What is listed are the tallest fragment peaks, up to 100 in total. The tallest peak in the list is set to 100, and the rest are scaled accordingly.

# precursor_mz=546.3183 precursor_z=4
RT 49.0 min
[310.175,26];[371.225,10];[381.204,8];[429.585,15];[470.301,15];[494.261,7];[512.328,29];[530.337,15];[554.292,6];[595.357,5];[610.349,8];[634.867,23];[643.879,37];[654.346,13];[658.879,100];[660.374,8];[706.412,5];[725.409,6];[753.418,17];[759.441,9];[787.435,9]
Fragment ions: [(554.292, "y4+"), (610.349, "y11++"), (658.879, "y12++ +P"), (371.225, "b4+"), (470.301, "b5+ +V"), (753.418, "b8+ +PDA"), (706.412, "y13-H2O++"), (494.261, "PDAIP internal")]
Top hit: IVTGVPDAIPVIGSPLVELLR plus an aluminium ion in place of three protons (+23.958 Da), site not determined (prob. 40%)
Measured neutral mass: 2181.244 Da

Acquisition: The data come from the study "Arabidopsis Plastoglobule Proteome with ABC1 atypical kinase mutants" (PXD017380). Sample origin: Arabidopsis thaliana. Sample details: strain: Col-0; time: 2.5 weeks growth; medium: soil, 16 hour photoperiod. The protein sample was treated with trypsin for digestion. Data were collected on Q Exactive.